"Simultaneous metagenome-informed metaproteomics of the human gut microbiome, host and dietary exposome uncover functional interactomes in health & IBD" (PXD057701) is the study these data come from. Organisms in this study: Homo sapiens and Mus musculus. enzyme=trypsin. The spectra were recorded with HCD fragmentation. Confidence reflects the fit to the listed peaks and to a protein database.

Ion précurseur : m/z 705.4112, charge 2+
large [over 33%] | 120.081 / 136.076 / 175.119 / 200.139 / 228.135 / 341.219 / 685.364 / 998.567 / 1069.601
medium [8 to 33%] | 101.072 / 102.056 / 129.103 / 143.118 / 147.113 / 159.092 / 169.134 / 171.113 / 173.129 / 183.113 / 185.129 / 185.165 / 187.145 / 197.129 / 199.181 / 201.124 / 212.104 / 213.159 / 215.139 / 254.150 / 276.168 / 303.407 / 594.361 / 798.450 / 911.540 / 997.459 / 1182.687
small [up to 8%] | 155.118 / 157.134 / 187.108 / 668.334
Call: NLIASLIPNIADR
Match confidence: almost certain, 99%
PTMs: none; Calculated mass: 1408.8038 Da; Mass error: +2.9 ppm; Explained intensity: 67%; Cleavages seen: 7 of 12; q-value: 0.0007; Protein: Neutral ceramidase (Asah2, Q9JHE3); Protein positions: 612-624; Protein's organism: Mus musculus; Observed mass: 1408.808 Da; Residues the ladder does not order: N1-L2, P8-D12
Assignments:
157.13  int. IA-CO
173.13  int. SL-CO
175.12  y1
183.11  int. SL-H2O
185.13  int. IA
200.14  a2
201.12  int. SL
212.10  int. PN
228.14  b2
341.22  b3
594.36  b6-H2O
668.33  y6-NH3
685.36  y6
798.45  y7
911.54  y8
998.57  y9
1069.60  y10
1182.69  y11